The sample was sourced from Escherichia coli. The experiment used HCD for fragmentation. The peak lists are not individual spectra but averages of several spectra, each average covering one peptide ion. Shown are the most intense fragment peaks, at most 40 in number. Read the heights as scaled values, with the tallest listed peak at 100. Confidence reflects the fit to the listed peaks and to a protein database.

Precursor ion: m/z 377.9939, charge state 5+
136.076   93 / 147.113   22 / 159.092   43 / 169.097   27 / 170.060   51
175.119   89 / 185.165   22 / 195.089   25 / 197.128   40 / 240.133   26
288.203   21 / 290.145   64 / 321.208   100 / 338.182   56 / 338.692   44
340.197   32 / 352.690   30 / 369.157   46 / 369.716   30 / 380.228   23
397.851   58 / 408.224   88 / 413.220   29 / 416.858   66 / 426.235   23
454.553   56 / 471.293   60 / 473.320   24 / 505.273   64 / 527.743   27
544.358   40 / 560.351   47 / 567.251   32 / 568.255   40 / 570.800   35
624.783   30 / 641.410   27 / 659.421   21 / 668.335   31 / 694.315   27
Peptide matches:
#1 EKPAVLGHDEAAYSKN[+0.9840]R (confidence 99%)
Modified residues: deamidation on N16 | Chemical formula: C81H128N24O28 | Monoisotopic mass: 1884.9330 Da | Cleavages seen: 9 of 16 | From protein: Peptidoglycan-associated lipoprotein (pal, P0A912)
Ion assignments: {"Y immonium": 136.076, "y(4)+++": 169.097, "y(1)": 175.119, "int. GH": 195.089, "b(2)-H2O": 240.133, "y(2)": 290.145, "y(10)+++": 397.851, "b(4)-H2O": 408.224, "y(11)+++": 416.858, "b(4)": 426.235, "y(12)+++": 454.553, "y(4)": 505.273, "y(9)++": 527.743, "y(11)++": 624.783, "y(5)": 668.335}